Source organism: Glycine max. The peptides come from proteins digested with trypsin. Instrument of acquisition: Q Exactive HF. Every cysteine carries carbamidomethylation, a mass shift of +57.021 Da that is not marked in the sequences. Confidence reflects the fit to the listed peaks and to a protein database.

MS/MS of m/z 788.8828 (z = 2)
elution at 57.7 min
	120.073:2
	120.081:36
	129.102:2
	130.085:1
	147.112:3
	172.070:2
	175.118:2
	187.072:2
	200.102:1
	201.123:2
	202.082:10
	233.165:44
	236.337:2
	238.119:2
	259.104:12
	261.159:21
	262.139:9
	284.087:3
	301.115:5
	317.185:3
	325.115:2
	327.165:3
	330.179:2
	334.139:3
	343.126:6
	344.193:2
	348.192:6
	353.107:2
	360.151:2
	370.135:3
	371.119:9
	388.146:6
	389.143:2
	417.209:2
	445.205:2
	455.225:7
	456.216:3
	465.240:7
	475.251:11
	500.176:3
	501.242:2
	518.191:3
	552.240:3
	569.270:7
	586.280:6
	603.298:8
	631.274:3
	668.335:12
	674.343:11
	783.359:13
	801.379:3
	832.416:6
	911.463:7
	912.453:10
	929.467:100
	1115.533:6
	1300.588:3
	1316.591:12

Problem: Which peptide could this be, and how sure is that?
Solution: FLSNGEPGTAQNVDK
Reliability: very high, 99%

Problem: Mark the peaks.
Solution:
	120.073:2 unknown
	120.081:36 imm(F)
	129.102:2 y_1-H2O
	130.085:1 y_1-NH3
	147.112:3 y_1
	172.070:2 internal-NG
	175.118:2 unknown
	187.072:2 internal-GE
	200.102:1 internal-AQ
	201.123:2 internal-LS
	202.082:10 internal-SN
	233.165:44 a_2
	236.337:2 unknown
	238.119:2 unknown
	259.104:12 internal-SNG
	261.159:21 b_2
	262.139:9 y_2
	284.087:3 unknown
	301.115:5 internal-NGE
	317.185:3 unknown
	325.115:2 unknown
	327.165:3 internal-PGTA
	330.179:2 b_3-H2O
	334.139:3 unknown
	343.126:6 unknown
	344.193:2 unknown
	348.192:6 b_3
	353.107:2 unknown
	360.151:2 unknown
	370.135:3 unknown
	371.119:9 unknown
	388.146:6 internal-SNGE
	389.143:2 unknown
	417.209:2 unknown
	445.205:2 b_4-NH3
	455.225:7 internal-PGTAQ
	456.216:3 unknown
	465.240:7 y_9++
	475.251:11 y_4
	500.176:3 unknown
	501.242:2 b_5-H2O
	518.191:3 unknown
	552.240:3 unknown
	569.270:7 internal-PGTAQN
	586.280:6 y_5-NH3
	603.298:8 unknown
	631.274:3 b_6-NH3
	668.335:12 unknown
	674.343:11 y_6
	783.359:13 unknown
	801.379:3 unknown
	832.416:6 y_8
	911.463:7 y_9-H2O
	912.453:10 y_9-NH3
	929.467:100 y_9
	1115.533:6 y_11
	1300.588:3 unknown
	1316.591:12 y_13

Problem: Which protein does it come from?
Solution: Peroxisomal biogenesis factor 11 family protein (LOC100301880, B6ZK00), residues 37 to 51 (not unique: other genes encoding it, 2).